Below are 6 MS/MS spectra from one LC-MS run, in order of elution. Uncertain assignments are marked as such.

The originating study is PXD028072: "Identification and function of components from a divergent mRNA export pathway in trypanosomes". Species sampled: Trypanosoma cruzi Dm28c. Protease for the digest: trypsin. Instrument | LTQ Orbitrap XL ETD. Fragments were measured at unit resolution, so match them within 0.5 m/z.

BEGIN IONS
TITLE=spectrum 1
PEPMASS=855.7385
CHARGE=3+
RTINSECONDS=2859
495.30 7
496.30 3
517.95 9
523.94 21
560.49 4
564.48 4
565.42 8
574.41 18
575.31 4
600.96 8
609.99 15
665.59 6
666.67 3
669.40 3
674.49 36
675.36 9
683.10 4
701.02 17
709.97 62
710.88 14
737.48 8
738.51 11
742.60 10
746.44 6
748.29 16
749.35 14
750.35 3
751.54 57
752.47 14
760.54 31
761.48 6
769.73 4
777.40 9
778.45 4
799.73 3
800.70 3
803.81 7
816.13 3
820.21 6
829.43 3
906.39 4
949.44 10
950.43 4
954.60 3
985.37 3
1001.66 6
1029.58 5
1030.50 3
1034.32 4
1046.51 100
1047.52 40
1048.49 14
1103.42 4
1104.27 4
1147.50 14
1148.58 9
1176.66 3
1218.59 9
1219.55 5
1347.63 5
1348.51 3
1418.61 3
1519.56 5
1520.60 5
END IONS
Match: [+42.0106]-SIEMHHEQLAEATPGDNVGFNVK
Confidence: 0.75
Alternatives: n/a
Fragment ions:
517.95  b8^2
523.94  y10^2
574.41  y11^2 or b9^2
609.99  y12^2 or b10^2
674.49  y13^2 or b11^2
701.02  b12-H2O^2 or y14-H2O^2
709.97  y14^2 or b12^2
751.54  b13-H2O^2
760.54  b13^2
777.40  y7
778.45  y7 M+1
906.39  b7
949.44  y9
950.43  y9 M+1
1001.66  b18^2
1034.32  b8
1046.51  y10
1047.52  y10 M+1
1103.42  b20^2
1147.50  b9 or y11
1519.56  b13
1520.60  b13 M+1

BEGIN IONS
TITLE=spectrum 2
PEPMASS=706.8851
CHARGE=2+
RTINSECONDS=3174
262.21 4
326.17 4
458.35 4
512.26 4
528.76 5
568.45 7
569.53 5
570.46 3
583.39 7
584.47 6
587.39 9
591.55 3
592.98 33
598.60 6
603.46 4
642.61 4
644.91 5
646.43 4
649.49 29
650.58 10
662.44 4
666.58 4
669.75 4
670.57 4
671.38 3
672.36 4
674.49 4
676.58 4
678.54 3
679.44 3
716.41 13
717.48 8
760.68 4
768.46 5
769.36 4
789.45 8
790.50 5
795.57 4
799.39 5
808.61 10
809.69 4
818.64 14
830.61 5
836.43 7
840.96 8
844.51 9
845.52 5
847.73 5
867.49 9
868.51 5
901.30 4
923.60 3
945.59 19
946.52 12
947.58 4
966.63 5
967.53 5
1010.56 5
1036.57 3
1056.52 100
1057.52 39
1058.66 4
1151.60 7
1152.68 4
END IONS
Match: DLKPENLLLDS[+27.9949]K
Confidence: 0.90
Alternatives: n/a
Modified residues: formylation on S11
Bond coverage: 9 of 11
Order not shown by the fragments: P4-E5, S11-K12
Fragment ions:
262.21  y2
583.39  b5
592.98  y10^2
603.46  y5
649.49  y11^2
679.44  b6-H2O
716.41  y6
717.48  y6 M+1
923.60  b8
1036.57  b9
1056.52  y9
1057.52  y9 M+1
1151.60  b10
1152.68  b10 M+1

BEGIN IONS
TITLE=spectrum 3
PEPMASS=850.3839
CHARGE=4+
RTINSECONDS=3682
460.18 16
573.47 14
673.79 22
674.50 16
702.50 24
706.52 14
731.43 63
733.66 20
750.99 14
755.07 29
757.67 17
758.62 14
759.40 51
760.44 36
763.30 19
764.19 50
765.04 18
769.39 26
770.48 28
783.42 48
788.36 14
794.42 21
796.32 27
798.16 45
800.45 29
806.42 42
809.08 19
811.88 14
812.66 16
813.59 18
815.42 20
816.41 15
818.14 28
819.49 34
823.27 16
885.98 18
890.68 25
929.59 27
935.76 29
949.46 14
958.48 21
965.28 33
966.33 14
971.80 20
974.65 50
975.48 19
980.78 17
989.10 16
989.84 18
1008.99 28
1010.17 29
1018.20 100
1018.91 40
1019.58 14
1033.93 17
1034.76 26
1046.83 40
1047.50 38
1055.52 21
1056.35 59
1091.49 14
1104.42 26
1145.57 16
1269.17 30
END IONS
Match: EAESC[+57.0215]DC[+57.0215]LQGFQIC[+57.0215]HSLGGGTGSGMGT[+27.9949]LLISK
Confidence: 0.20
Alternatives: EAESC[+57.0215]DC[+57.0215]LQGFQIC[+57.0215]HSLGGGTGS[+27.9949]GMGTLLISK (prob. 0.10)
These differ only in where the modification sits.
Fragment ions, assuming the first:
460.18  y4
573.47  y5
702.50  y6
759.40  y7
890.68  y8
929.59  y9-H2O
965.28  b8
966.33  b8 M+1
1018.91  b17^2
1046.83  b18^2
1091.49  y11

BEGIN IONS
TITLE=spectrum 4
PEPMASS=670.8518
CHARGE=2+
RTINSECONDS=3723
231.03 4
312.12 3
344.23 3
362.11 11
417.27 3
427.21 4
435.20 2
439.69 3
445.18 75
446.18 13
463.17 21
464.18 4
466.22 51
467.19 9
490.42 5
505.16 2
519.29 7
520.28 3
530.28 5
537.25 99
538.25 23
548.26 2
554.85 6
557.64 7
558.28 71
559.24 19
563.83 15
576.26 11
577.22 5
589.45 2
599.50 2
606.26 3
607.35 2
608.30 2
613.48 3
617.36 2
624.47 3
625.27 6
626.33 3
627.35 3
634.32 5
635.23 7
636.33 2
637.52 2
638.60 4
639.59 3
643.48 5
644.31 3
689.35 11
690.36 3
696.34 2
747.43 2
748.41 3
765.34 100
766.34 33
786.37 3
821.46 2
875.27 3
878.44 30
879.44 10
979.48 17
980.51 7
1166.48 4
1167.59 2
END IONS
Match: [+27.9949]-SVFTIIDAPGHR
Confidence: 0.80
Alternatives: S[+27.9949]VFTIIDAPGHR (prob. 0.05)
These differ only in where the modification sits.
Species: Trypanosoma cruzi
Fragment ions, assuming the first:
312.12  y2
344.23  b3-H2O
362.11  b3
435.20  a4
439.69  y8^2
445.18  b4-H2O
446.18  b4-H2O M+1
463.17  b4
464.18  b4 M+1
466.22  y4
467.19  y4 M+1
519.29  y5-H2O
537.25  y5
538.25  y5 M+1
548.26  a5
558.28  b5-H2O
559.24  b5-H2O M+1
563.83  y10^2
576.26  b5
577.22  b5 M+1
634.32  y6-H2O
635.23  y6-NH3
636.33  y6-NH3 M+1
689.35  b6
690.36  b6 M+1
747.43  y7-H2O
748.41  y7-NH3
765.34  y7
766.34  y7 M+1
786.37  b7-H2O
878.44  y8
879.44  y8 M+1
979.48  y9
980.51  y9 M+1
1166.48  b11
1167.59  b11 M+1

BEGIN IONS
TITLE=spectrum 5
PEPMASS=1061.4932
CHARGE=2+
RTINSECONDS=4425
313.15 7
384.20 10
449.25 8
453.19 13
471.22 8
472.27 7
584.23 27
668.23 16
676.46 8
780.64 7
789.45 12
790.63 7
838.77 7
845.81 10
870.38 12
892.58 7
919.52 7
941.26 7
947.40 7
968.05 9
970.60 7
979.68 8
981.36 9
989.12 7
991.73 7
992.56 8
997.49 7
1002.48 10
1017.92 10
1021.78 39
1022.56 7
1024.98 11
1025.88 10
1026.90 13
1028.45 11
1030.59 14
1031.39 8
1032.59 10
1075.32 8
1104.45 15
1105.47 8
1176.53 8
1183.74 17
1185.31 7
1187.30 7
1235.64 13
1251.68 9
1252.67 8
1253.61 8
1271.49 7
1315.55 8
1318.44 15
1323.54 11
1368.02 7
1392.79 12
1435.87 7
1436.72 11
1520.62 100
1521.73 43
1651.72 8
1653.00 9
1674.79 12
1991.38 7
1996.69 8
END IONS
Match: [+26.0157]-SGAAASMPGMMDTVLNLGMNK
Confidence: 0.80
Alternatives: n/a
Fragment ions:
313.15  b4
384.20  b5
449.25  y4
453.19  b6-H2O
471.22  b6
584.23  b7-H2O
676.46  y6
789.45  y7
790.63  y7 M+1
870.38  y8-H2O or y16^2
1104.45  y10
1235.64  y11
1315.55  b14-H2O
1520.62  y14
1521.73  y14 M+1
1651.72  y15

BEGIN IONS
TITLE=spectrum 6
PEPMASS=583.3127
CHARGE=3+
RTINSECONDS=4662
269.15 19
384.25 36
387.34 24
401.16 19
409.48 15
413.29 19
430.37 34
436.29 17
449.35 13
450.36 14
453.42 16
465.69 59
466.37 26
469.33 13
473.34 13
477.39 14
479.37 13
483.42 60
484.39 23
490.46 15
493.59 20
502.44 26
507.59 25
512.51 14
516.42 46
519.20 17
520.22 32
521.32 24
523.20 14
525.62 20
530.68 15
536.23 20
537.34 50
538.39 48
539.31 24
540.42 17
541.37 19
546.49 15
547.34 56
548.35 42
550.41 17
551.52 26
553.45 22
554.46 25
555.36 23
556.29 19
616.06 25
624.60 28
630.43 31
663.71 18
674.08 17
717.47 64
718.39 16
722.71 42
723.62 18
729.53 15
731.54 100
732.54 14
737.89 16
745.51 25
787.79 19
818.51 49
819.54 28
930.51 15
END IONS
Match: [+42.0106]-ILDVVYNATSNELVR
Confidence: 0.85
Alternatives: n/a
Modified residues: acetylation on the N-terminus
Bond coverage: 11 of 14
Species: Trypanosoma cruzi
Order not shown by the fragments: I1-L2, V5-Y6, V14-R15
Fragment ions:
269.15  b2
384.25  b3
387.34  y3
430.37  b7^2
465.69  b8^2
483.42  b4
484.39  b4 M+1
502.44  y9^2
516.42  y4
554.46  a5
630.43  y5
717.47  y6
718.39  y6 M+1
737.89  b13^2
745.51  b6
818.51  y7
819.54  y7 M+1
930.51  b8